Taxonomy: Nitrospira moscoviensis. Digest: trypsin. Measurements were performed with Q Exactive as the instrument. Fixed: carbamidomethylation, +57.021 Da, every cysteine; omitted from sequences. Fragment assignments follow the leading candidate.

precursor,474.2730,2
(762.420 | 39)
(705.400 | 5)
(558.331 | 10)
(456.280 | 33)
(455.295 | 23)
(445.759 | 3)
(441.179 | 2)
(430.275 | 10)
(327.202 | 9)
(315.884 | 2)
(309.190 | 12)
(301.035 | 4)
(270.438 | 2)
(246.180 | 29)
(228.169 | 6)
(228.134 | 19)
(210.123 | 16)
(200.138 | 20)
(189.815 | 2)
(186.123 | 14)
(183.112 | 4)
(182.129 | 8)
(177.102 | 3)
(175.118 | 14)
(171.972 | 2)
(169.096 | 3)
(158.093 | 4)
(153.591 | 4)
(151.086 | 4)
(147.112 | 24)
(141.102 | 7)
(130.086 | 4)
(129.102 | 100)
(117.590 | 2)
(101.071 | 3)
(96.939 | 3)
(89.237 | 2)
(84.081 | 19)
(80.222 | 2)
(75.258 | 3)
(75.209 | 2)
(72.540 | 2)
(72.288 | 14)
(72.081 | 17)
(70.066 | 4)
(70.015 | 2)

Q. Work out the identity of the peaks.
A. 175.118 (y1 +R); 430.275 (y4 +GVV); 558.331 (y5 +Q); 705.400 (y6 +F); 762.420 (y7 +G); 445.759 (y8++ +K); 186.123 (b2 +GK); 158.093 (y1-NH3); 169.096 (b2-NH3); 72.081 (Imm-V); 84.081 (Imm-K-NH3); 101.071 (Imm-Q)

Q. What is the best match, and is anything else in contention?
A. GKGFQGVVR
Probability: 99%
Alternative assignments: none close

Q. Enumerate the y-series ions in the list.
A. y1, y4, y5, y6, y7 and y8.

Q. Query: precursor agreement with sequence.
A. The theoretical m/z is 474.2747, which gives an error of -3.6 ppm.

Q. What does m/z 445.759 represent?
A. The annotation at m/z 445.759 is y8++, which stands for the last 8 residues (KGFQGVVR), charge 2+.